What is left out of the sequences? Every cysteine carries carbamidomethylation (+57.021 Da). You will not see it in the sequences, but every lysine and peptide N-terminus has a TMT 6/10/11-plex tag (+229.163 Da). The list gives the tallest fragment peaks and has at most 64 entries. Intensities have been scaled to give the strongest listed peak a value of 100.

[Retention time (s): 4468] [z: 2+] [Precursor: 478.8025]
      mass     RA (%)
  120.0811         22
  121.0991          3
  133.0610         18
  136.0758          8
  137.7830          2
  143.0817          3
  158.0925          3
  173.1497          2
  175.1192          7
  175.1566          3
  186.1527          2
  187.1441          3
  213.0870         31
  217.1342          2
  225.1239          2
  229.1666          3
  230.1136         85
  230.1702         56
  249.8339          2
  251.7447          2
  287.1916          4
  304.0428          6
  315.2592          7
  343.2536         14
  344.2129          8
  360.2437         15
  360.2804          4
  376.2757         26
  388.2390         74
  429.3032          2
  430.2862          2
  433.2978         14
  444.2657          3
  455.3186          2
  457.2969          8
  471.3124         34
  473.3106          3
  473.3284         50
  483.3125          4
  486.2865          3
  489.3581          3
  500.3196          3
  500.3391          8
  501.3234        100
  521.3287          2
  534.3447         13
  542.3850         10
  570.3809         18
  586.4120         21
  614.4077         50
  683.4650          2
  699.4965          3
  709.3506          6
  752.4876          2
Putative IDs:
1) GTILLPN	moderate, 80%
2) GTILIPN	very low, 15%
Leucine and isoleucine cannot be told apart here.
What each peak is (best match): y_1 at 133.0610 | y_2-NH3 at 213.0870 | y_2 at 230.1136 | tag ion at 230.1702 | b_1 at 287.1916 | a_2 at 360.2437 | b_2 at 388.2390 | a_3 at 473.3284 | b_3-H2O at 483.3125 | b_3 at 501.3234 | a_4 at 586.4120 | b_4 at 614.4077

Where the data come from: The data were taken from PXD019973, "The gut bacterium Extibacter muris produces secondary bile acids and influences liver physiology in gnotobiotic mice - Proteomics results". The sample was taken from Mus musculus. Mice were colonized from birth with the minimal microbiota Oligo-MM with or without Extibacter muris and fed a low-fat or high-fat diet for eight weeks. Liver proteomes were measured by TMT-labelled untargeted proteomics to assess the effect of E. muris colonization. The sample: material: liver. The enzyme used for digestion was trypsin. The data come from Q Exactive HF.